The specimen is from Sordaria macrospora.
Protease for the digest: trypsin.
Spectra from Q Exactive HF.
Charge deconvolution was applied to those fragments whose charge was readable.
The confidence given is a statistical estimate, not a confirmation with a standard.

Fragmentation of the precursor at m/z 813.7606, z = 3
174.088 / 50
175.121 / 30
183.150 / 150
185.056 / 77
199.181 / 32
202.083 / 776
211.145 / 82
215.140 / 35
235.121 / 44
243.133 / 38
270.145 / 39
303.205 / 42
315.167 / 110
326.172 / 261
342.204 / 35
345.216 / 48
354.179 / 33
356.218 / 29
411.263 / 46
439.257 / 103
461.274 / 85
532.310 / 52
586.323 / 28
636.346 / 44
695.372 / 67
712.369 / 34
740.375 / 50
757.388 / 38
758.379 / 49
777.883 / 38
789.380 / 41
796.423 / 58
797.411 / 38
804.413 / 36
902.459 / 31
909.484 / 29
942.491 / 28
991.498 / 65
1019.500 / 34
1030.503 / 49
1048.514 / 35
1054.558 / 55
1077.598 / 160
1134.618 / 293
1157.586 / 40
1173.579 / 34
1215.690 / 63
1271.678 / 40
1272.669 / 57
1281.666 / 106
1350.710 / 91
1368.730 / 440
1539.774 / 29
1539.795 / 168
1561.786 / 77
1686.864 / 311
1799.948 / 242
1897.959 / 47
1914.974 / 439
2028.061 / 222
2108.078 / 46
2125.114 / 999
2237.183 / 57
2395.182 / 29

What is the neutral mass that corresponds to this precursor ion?
2438.260 Da = 3 × (m/z − 1.00728).

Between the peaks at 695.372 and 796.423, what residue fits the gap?
Between the peaks lies a gap of 101.051, matching threonine (T), for which the residue mass is 101.048.

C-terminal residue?
Lysine, symbol K.

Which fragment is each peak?
303.205 [y3 +GVK]; 461.274 [y5 +GT]; 532.310 [y6 +A]; 695.372 [y7 +Y]; 796.423 [y8 +T]; 1077.598 [y11 +PAL]; 1134.618 [y12 +G]; 1271.678 [y13 +H]; 636.346 [y13^2+]; 1368.730 [y14 +P]; 1539.795 [y16 +GN]; 1686.864 [y17 +F]; 1799.948 [y18 +L]; 1914.974 [y19 +D]; 2028.061 [y20 +L]; 2125.114 [y21 +P]; 202.083 [b2 +SN]; 315.167 [b3 +L]; 1350.710 [y14-H2O]; 1897.959 [y19-NH3]; 2108.078 [y21-NH3]; 185.056 [b2-NH3]; 174.088 [a2]; 183.150 [internal LP-CO]; 211.145 [internal LP]; 215.140 [internal LT]; 235.121 [internal PH]; 326.172 [internal PLD]; 342.204 [internal LDL]; 439.257 [internal LPLD]; 586.323 [internal PLDLF]

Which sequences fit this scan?
SNLPLDLFGNPHGPALTYAGTGVK
Match probability: 0.99

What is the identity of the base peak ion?
m/z 2125.114 = y21; the last 21 residues (PLDLFGNPHGPALTYAGTGVK), charge 1+.

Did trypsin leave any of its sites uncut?
None.

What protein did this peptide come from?
Adenosine deaminase domain-containing protein (SMACR_07113, A0A8S8ZWW9), residues 302 to 325.

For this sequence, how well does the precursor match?
The calculated m/z comes out at 813.7604, for an error of +0.2 ppm.